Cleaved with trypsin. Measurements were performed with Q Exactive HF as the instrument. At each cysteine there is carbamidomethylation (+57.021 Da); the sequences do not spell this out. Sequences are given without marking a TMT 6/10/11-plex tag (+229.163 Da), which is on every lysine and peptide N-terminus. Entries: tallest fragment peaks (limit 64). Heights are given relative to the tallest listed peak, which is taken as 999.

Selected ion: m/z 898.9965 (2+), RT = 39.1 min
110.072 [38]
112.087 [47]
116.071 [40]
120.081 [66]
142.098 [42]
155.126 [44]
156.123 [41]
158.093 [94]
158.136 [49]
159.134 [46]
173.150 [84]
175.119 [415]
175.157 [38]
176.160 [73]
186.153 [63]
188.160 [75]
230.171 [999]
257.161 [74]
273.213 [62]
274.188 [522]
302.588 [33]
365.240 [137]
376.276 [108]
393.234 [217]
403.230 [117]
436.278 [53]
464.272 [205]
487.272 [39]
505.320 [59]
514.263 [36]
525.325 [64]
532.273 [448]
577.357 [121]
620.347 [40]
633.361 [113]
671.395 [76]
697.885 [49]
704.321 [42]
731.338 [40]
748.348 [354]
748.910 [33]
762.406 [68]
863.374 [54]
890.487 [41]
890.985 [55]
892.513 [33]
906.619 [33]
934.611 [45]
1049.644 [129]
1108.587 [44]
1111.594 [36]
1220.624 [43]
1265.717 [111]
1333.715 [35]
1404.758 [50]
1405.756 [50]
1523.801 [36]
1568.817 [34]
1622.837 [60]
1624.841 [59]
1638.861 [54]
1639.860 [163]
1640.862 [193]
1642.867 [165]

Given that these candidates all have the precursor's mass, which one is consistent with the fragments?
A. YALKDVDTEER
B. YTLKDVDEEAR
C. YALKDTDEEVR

Option: C; peptide: YALKDTDEEVR.

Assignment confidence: very strong
Labelled peaks: tag ion 230.171, y2 274.188, y4 532.273, y1 175.119, y6 748.348, b1 393.234, b2 464.272, a1 365.240, b5 1049.644, b3 577.357, y3 403.230, b7++ 633.361, b7 1265.717, y1-NH3 158.093, y2-NH3 257.161, b9++ 762.406, b5++ 525.325, prec-NH3++ iso1 890.985, y7 863.374, a2 436.278, y10 1404.758, y10 iso1 1405.756, b8++ 697.885, immonium R-NH3 112.087, b4 934.611, y8 1220.624, prec-NH3++ 890.487, y4-H2O 514.263, b9 1523.801, y9 1333.715, a4 906.619